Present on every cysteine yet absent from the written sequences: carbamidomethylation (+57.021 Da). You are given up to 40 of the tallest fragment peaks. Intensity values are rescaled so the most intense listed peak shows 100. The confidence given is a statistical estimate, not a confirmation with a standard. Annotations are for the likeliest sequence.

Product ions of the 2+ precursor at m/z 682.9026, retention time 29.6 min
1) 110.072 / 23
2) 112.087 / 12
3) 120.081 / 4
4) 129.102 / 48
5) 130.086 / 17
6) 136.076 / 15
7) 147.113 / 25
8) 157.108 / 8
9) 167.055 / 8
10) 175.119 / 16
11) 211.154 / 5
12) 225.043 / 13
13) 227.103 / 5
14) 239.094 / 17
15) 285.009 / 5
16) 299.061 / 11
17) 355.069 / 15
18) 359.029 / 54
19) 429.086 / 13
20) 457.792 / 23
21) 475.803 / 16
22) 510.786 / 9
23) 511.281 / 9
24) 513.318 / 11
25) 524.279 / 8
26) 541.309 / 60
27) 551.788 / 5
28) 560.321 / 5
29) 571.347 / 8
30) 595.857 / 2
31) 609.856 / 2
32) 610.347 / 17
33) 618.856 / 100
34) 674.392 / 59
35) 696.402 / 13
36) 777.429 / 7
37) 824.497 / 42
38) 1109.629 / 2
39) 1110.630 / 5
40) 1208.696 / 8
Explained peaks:
147.113: y1+ +K
571.347: y5+
824.497: y7+ +PR
1109.629: y10+ +GVE
1208.696: y11+ +V
541.309: b5+
510.786: b9++
560.321: b10++ +V
609.856: b11++ +V
129.102: y1-H2O+
130.086: y1-NH3+
595.857: y11-H2O++
524.279: b5-NH3+
777.429: b7-NH3+
513.318: a5+
674.392: prec-NH3++
112.087: imm(R-NH3)
Putative peptide: RVGVEPRPEVVK, 99%
Modifications: none | Molecular formula: C60H105N19O17 | Theoretical neutral mass: 1363.7936 Da | Precursor mass error: -2.1 ppm | Intensity explained: 45% | Cleavages seen: 7 of 11 | Order not fixed by the main ion series: G3-E5, P6-R7, P8-E9

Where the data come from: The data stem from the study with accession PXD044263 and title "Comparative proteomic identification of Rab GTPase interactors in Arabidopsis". Origin (species): Arabidopsis thaliana. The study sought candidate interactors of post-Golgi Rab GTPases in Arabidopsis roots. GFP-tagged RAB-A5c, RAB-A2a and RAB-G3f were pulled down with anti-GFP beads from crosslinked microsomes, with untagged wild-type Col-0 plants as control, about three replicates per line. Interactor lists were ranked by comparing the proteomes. Experimental condition: strain: Col-0; material: roots; treatment: naphthyl acetic acid; dose: 5 µM; time: 3 days after treatment (17 days growth); medium: 0.3x Murashige and Skoog, 1% sucrose, liquid; extract: anti-GFP co-immunoprecipitation of crosslinked microsomes. Protein digestion was performed with trypsin. Instrument | Q Exactive.